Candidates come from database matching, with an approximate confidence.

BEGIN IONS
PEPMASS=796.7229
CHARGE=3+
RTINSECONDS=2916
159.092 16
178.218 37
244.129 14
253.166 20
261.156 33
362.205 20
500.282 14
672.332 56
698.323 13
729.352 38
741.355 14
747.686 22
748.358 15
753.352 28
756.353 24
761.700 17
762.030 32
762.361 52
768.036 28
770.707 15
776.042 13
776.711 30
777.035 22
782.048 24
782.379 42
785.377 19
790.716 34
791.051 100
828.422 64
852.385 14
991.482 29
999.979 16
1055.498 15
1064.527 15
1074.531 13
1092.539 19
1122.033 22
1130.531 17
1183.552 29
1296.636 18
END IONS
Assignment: LRTEGDGVYTLNNEKQWTNK with a sodium ion in place of a proton (+21.982 Da) (unlocalised)
Estimated confidence: 40%
Other contenders: other (60%)
Precursor neutral mass: 2387.147 Da
Assignments: [(159.092, "Imm-W"), (244.129, "y2-NH3"), (253.166, "b2-NH3"), (261.156, "y2"), (362.205, "y3"), (500.282, "b4"), (672.332, "b6"), (729.352, "b7"), (790.716, "precursor-H2O 3+"), (791.051, "precursor-NH3 3+"), (828.422, "b8"), (991.482, "b9"), (1055.498, "b18-H2O 2+"), (1064.527, "b18 2+"), (1074.531, "b10-H2O"), (1092.539, "b10"), (1183.552, "y9"), (1296.636, "y10")]

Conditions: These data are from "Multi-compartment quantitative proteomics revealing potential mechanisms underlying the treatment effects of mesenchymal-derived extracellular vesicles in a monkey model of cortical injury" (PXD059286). Taxonomy: Macaca mulatta. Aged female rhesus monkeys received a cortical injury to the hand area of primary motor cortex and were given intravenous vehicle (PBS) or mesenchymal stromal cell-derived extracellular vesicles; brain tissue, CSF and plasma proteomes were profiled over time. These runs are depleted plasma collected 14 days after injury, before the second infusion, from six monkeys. Experimental condition: material: depleted plasma; health: cortical injury of primary motor cortex; time: 14 days after injury (before second infusion). Digestion protease: trypsin. Instrument = Orbitrap Fusion Lumos; fragmentation = HCD.